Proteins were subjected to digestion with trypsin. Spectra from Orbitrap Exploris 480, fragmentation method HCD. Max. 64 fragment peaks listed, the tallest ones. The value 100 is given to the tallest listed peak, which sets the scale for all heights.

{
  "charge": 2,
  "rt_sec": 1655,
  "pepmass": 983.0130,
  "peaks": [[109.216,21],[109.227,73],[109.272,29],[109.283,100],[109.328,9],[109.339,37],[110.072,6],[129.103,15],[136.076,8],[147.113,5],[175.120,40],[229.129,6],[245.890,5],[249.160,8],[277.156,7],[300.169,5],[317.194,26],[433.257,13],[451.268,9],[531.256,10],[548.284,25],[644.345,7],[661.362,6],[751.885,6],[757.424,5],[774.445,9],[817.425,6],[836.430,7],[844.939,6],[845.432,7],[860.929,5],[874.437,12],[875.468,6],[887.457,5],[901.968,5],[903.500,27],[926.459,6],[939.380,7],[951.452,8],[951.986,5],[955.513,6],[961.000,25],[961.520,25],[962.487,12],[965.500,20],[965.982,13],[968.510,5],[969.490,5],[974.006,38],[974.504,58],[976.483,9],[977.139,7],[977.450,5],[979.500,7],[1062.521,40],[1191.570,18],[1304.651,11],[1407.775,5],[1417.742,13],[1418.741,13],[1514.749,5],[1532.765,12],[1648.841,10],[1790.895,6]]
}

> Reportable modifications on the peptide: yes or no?
No, none to report.

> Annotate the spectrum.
{"p-17^2": 974.50, "y11": 1062.52, "y1": 175.12, "p-18^2": 974.01, "b7": 903.50, "y3": 317.19, "b4": 548.28, "y12": 1191.57, "b3": 433.26, "b13": 1418.74, "y14": 1417.74, "y15": 1532.77, "y9": 874.44, "y13": 1304.65, "b4-17": 531.26, "b15": 1648.84, "b6": 774.45, "a2": 249.16, "Y immonium": 136.08, "b5-17": 644.35, "b2": 277.16, "y16-17^2": 836.43, "b14-17^2": 751.89, "y8": 817.43, "b17": 1790.90, "y16^2": 844.94, "b5": 661.36, "y2-17": 229.13, "y3-17": 300.17, "y15-18": 1514.75, "b17-17^2": 887.46, "b6-17": 757.42}

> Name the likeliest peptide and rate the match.
YLRDLLESTGGNVTEAAR
Reliability: 99%
Alternative assignments: -

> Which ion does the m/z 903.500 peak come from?
The ion observed at m/z 903.500 is b7. It represents the first 7 residues (YLRDLLE), charge 1+.

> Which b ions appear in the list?
b2, b3, b4, b5, b6, b7, b13, b15 and b17.